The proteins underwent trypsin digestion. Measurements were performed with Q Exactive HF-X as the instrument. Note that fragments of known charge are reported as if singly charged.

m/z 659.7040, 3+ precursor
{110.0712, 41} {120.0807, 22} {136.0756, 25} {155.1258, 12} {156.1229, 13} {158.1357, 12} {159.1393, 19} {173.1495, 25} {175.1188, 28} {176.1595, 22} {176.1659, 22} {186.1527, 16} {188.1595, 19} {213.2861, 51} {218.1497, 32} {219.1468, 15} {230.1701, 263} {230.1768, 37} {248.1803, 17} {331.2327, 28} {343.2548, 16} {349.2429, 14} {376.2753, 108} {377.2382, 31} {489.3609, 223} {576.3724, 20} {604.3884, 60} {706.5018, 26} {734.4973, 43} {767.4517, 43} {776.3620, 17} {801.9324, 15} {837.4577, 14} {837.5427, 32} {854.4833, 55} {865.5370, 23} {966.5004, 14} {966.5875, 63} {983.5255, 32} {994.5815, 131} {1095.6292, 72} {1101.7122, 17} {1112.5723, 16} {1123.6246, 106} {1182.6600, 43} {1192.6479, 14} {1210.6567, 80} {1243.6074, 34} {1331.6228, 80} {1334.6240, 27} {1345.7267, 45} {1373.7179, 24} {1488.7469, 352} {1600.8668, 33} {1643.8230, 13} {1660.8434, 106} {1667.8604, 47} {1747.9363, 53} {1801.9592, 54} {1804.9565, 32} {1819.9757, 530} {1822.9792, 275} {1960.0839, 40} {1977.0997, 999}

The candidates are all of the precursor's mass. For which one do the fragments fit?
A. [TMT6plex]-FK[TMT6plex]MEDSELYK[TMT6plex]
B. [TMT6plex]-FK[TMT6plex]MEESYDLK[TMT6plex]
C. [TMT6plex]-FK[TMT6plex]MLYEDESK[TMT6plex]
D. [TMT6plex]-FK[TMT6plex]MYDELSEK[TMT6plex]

It's B: [TMT6plex]-FK[TMT6plex]MEESYDLK[TMT6plex]. Counting the matched b and y ions gives 9 for A, 17 for B, 7 for C and 7 for D.

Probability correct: 0.99
Labelled peaks:
m/z 1977.0997: parent
m/z 1488.7469: b8
m/z 230.1701: whole tag
m/z 489.3609: y2
m/z 994.5815: b4
m/z 376.2753: y1
m/z 1123.6246: b5
m/z 1210.6567: b6
m/z 1095.6292: a5
m/z 966.5875: a4
m/z 604.3884: y3
m/z 854.4833: y5
m/z 1345.7267: a7
m/z 734.4973: b2
m/z 767.4517: y4
m/z 1182.6600: a6
m/z 1243.6074: y8
m/z 1600.8668: y9
m/z 983.5255: y6
m/z 837.5427: a3
m/z 377.2382: b1
m/z 706.5018: a2
m/z 136.0756: imm. Y
m/z 1373.7179: b7
m/z 865.5370: b3
m/z 120.0807: imm. F
m/z 1112.5723: y7
m/z 966.5004: y6-NH3
m/z 1192.6479: b6-H2O
m/z 837.4577: y5-NH3
m/z 349.2429: a1